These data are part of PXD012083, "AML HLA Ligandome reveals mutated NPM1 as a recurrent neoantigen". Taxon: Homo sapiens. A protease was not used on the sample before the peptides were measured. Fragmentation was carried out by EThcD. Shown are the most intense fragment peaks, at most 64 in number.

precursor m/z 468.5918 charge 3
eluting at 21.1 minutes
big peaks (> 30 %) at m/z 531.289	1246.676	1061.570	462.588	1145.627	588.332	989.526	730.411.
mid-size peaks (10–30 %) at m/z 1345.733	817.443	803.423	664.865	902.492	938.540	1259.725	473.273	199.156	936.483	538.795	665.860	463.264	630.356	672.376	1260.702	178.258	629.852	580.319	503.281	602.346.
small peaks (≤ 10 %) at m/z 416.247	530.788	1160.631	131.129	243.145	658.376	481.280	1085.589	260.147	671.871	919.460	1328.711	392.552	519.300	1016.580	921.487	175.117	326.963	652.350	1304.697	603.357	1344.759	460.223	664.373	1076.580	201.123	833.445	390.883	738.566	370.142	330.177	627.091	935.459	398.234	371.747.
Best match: EVVDKSQVSRTR
How sure: confident
Formula: C57H102N20O21
Precursor error: +0.5 ppm
Explained intensity: 60%
Backbone bonds with an ion: 11 of 11
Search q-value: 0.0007
Protein match: Lethal(3)malignant brain tumor-like protein 2 (L3MBTL2, Q969R5)
Position in protein: 330-341
Measured neutral mass: 1402.754 Da
Order taken from the database: none
Fragment assignments: 1246.676 -> c11, 1061.570 -> z9+H, 462.588 -> precursor-H2O³⁺, 1145.627 -> c10, 588.332 -> c5, 989.526 -> c9, 730.411 -> z6, 817.443 -> z7, 803.423 -> c7, 902.492 -> c8, 473.273 -> z8²⁺, 538.795 -> y9²⁺, 630.356 -> z11²⁺ iso1, 629.852 -> z11²⁺, 580.319 -> z10²⁺, 503.281 -> z4, 602.346 -> z5, 416.247 -> z3, 530.788 -> z9²⁺, 1160.631 -> z10+H, 481.280 -> y8²⁺, 260.147 -> z2, 392.552 -> y10³⁺, 519.300 -> y4, 175.117 -> y1, 603.357 -> z5+H, 1076.580 -> y9, 201.123 -> a2, 833.445 -> y7